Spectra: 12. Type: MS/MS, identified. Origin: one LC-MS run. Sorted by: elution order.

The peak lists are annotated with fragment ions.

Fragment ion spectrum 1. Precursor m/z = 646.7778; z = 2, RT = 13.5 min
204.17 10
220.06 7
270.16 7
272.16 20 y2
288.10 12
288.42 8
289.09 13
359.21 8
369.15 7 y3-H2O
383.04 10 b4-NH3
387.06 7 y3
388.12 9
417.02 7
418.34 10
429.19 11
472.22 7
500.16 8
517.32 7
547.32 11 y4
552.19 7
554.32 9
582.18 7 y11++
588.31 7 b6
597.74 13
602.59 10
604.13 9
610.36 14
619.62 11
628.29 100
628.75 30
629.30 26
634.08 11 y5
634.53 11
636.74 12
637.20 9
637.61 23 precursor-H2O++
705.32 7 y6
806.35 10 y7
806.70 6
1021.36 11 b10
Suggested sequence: EAQASTASC[+57.0215]DPR
Conf.: secure
Not ruled out: -
Formula: C49H81N17O22S
Precursor error: -4.0 ppm
Bond coverage: 7 of 11
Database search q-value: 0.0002
Source protein: Major facilitator superfamily (MFS) profile domain-containing protein (AB1Y20_018337, A0AB34JN41)
Protein positions: 302-313

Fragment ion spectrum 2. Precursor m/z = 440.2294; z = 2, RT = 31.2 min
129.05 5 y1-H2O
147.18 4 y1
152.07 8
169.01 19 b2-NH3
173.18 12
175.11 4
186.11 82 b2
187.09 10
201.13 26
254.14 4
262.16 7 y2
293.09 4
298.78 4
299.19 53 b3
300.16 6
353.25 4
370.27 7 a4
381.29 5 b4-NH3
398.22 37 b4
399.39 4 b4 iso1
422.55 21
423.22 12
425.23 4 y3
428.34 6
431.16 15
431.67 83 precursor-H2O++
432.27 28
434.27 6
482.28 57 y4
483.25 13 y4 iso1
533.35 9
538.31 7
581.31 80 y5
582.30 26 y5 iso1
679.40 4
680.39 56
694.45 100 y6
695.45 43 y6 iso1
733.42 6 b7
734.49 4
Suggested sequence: GQLVGYDK
Conf.: secure
Not ruled out: -
Formula: C39H62N10O13
Precursor error: -6.3 ppm
Bond coverage: 6 of 7
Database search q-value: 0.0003
Source protein: Protein kinase domain-containing protein (AB1Y20_010448, A0AB34INQ3)
Protein positions: 270-277

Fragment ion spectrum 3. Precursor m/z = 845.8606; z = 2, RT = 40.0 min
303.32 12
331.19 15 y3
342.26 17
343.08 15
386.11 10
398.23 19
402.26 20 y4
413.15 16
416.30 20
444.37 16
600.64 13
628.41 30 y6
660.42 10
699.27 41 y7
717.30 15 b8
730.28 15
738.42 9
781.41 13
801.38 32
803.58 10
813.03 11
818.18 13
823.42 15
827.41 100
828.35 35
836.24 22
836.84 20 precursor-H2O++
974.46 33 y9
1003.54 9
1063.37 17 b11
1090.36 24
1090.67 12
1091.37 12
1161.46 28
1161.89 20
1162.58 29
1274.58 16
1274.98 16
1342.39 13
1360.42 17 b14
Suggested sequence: DAAADSSVC[+57.0215]DAPEAPSK
Conf.: probable
Not ruled out: -
Formula: C67H107N19O30S
Precursor error: -5.1 ppm
Bond coverage: 5 of 16
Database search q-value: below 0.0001
Source protein: Uncharacterized protein (AB1Y20_012465, A0AB34IHY6)
Protein positions: 118-134

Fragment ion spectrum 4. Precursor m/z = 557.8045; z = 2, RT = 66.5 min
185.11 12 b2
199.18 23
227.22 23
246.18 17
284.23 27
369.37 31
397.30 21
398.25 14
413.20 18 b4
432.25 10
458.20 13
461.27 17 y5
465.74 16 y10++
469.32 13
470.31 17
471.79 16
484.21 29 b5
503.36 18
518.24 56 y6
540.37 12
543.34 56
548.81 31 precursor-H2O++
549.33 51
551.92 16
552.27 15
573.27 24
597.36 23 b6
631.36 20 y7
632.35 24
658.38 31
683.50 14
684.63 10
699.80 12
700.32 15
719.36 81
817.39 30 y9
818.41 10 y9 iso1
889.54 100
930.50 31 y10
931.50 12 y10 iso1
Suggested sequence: LAIDALGGEAGK
Conf.: secure
Not ruled out: -
Formula: C48H83N13O17
Precursor error: -7.7 ppm
Bond coverage: 6 of 11
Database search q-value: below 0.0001
Source protein: enoyl-[acyl-carrier-protein] reductase (AB1Y20_004257, A0AB34J974)
Protein positions: 401-412

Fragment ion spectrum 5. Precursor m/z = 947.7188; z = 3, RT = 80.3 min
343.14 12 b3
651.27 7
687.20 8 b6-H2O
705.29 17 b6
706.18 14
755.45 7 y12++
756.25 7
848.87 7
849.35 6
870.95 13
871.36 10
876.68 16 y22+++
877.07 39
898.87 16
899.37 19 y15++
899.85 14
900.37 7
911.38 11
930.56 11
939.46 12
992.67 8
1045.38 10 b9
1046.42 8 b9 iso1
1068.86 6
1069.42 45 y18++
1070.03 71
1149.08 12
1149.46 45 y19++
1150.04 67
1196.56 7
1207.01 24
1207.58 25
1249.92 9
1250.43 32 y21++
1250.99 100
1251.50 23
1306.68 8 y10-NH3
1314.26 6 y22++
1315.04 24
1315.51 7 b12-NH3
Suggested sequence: DVQSDC[+57.0215]PGWTADGEC[+57.0215]YKNPGFM[+15.9949]YK
Conf.: probable
Not ruled out: -
Formula: C122H173N31O42S3
Precursor error: -6.0 ppm
Bond coverage: 6 of 23
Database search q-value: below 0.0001
Source protein: ShKT domain-containing protein (AB1Y20_021175, A0AB34JKS4)
Protein positions: 140-163

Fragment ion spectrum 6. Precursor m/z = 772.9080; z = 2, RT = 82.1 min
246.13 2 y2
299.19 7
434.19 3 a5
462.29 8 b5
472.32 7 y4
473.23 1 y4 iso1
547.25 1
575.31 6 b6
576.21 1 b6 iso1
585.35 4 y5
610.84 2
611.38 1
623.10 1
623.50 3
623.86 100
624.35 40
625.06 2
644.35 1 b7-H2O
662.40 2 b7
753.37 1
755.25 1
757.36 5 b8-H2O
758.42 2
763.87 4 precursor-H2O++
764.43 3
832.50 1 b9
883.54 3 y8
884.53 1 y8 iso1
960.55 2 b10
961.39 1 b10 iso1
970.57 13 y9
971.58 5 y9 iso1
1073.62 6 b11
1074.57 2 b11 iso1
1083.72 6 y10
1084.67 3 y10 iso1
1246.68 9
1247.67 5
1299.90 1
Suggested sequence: [-17.0265]-QAAAHLSLGQLPEAR
Conf.: secure
Not ruled out: -
Formula: C67H109N21O21
Precursor error: -6.0 ppm
Bond coverage: 7 of 14
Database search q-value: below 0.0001
Source protein: Uncharacterized protein (AB1Y20_005325, A0AB34J5M3)
Protein positions: 750-764

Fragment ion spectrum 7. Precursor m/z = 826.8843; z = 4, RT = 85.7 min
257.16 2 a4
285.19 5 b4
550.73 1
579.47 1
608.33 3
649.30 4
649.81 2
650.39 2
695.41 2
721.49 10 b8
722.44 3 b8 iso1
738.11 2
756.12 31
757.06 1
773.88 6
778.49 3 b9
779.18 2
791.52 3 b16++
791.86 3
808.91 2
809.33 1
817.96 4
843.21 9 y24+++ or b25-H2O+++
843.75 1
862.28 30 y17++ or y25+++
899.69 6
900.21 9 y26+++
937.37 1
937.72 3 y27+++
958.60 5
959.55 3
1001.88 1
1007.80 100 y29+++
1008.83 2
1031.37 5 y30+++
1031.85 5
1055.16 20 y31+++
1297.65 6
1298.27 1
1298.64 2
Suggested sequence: AAAAPLLLGGEEEDDEGHGAWDRPSEDAGALGK
Conf.: probable
Not ruled out: -
Formula: C140H214N40O53
Precursor error: -6.0 ppm
Bond coverage: 8 of 32
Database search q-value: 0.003
Source protein: Sodium/calcium exchanger membrane region domain-containing protein (AB1Y20_000070, A0AB34K4D0)
Protein positions: 586-618

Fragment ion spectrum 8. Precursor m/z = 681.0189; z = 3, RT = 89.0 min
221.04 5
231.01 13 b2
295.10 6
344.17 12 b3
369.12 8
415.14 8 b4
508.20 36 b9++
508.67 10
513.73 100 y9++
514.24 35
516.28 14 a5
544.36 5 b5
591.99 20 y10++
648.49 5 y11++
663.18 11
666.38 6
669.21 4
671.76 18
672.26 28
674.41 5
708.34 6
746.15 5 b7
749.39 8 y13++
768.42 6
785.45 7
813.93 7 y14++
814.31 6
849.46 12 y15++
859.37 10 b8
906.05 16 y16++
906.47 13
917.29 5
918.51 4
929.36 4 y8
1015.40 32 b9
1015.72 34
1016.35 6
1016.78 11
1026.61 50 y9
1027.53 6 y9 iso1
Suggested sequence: TELAEMALRPPPADFVQR
Conf.: probable
Not ruled out: -
Formula: C90H145N25O27S
Precursor error: -5.6 ppm
Bond coverage: 8 of 17
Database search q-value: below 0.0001
Source protein: Uncharacterized protein (AB1Y20_012737, A0AB34ILH2)

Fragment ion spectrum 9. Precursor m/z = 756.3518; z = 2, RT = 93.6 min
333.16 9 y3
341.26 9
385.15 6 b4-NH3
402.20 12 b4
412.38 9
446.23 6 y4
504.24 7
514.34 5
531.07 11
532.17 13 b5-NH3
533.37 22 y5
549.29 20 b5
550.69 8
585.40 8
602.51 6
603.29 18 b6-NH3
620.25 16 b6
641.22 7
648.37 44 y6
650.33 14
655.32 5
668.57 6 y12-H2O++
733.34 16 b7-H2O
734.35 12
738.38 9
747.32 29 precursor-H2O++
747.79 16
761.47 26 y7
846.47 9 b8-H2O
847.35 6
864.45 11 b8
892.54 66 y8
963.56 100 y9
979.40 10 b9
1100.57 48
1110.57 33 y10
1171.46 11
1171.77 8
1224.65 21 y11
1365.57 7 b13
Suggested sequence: TGENFAMLDSLADK
Conf.: secure
Not ruled out: -
Formula: C64H102N16O24S
Precursor error: -5.5 ppm
Bond coverage: 10 of 13
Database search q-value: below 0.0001
Source protein: Electron transfer flavoprotein subunit alpha (AB1Y20_009893, A0AB34K792)
Protein positions: 217-230

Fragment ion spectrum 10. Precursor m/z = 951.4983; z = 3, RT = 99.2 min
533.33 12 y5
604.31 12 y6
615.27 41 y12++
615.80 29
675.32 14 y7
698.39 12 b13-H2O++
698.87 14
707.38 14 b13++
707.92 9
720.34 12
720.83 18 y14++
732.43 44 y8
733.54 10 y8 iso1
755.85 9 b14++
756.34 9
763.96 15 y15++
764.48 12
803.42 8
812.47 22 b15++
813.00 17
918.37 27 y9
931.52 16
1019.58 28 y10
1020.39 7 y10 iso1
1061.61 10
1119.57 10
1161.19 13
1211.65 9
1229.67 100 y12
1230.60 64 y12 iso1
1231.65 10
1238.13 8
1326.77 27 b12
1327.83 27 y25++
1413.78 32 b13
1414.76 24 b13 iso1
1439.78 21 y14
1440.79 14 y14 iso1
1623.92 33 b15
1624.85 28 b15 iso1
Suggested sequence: VVLTTHPTQYSVSPIPITWGAATADAR
Conf.: probable
Not ruled out: -
Formula: C129H202N34O39
Precursor error: -4.8 ppm
Bond coverage: 11 of 26
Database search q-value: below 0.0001
Source protein: GTP cyclohydrolase II (AB1Y20_001569, A0AB34K846)
Protein positions: 420-446

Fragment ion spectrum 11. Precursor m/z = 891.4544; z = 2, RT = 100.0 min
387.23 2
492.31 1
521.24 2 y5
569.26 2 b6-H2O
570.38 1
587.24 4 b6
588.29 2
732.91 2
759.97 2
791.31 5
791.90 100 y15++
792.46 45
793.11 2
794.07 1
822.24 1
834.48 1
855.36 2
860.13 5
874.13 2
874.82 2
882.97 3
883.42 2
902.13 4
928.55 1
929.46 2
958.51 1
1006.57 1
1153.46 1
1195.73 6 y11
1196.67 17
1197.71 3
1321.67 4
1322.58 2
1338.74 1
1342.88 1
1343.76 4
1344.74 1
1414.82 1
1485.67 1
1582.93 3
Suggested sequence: TVPAAM[+15.9949]PGIFFLSGETK
Conf.: probable
Not ruled out: -
Formula: C82H128N18O24S
Precursor error: -7.1 ppm
Bond coverage: 3 of 16
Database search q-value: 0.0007
Source protein: fructose-bisphosphate aldolase (AB1Y20_017193, A0AB34IAX9)
Protein positions: 274-290

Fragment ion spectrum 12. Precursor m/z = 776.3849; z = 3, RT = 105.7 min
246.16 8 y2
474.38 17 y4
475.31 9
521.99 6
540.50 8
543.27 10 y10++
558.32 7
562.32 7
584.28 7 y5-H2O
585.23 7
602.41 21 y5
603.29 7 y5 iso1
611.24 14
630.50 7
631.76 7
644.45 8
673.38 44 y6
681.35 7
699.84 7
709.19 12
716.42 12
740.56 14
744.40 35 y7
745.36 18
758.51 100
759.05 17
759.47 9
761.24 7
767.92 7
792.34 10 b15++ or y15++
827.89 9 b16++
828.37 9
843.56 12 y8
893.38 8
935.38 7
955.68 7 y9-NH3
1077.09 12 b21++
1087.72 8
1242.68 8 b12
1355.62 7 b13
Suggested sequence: IDVEAGC[+57.0215]PTDLAIEVAAQDLAR
Conf.: probable
Not ruled out: -
Formula: C98H163N27O36S
Precursor error: -6.3 ppm
Bond coverage: 9 of 21
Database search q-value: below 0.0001
Source protein: Fructose-bisphosphate aldolase (AB1Y20_009812, A0AB34K5M0)
Protein positions: 185-206

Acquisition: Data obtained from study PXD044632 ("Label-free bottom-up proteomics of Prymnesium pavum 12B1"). In terms of species, the sample is from Prymnesium parvum. Sample details: strain: 12B1; material: lyophilized cell pellet; extract: tryptic peptides (urea/SDS lysate). Protein cleavage by trypsin. Acquisition: CID on Orbitrap Fusion. Fragment m/z values are accurate only to about 0.5.